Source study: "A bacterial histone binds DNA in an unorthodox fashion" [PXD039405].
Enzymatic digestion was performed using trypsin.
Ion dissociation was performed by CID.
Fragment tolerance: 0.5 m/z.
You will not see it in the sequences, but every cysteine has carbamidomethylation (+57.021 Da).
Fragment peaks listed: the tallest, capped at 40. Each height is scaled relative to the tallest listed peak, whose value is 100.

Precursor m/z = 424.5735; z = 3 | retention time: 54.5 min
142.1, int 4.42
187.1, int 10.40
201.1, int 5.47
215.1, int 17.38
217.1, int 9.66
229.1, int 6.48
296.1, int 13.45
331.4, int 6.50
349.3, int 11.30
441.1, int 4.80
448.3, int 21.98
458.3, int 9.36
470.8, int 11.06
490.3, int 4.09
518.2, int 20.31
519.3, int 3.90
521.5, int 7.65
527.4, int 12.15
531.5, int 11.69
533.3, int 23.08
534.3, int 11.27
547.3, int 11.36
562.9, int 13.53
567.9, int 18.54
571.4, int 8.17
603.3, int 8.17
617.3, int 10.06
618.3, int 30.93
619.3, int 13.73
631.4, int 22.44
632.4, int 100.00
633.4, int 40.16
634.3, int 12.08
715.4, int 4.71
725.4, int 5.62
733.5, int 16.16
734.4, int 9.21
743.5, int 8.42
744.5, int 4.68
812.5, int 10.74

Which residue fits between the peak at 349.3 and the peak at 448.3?
Observed 99.0, residue mass 99.1, matched to valine (V).

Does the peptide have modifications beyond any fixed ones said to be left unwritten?
Yes, modified as follows: oxidation on M1.

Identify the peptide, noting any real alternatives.
M(ox)ALKPPAVVSDK (0.99)

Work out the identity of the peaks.
b2-H2O = 201.1, y3 = 349.3, y4 = 448.3, y9 2+ = 470.8, y10 2+ = 527.4, y5 = 547.3, y11 2+ = 562.9, y6 = 618.3, y6 13C = 619.3, y7 = 715.4, b7 = 725.4, y8 = 812.5

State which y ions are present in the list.
y3, y4, y5, y6, y7, y8, y9, y10 and y11.

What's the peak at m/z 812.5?
m/z: 812.5 | Ion: y8 | Description: the last 8 residues (PPAVVSDK), charge 1+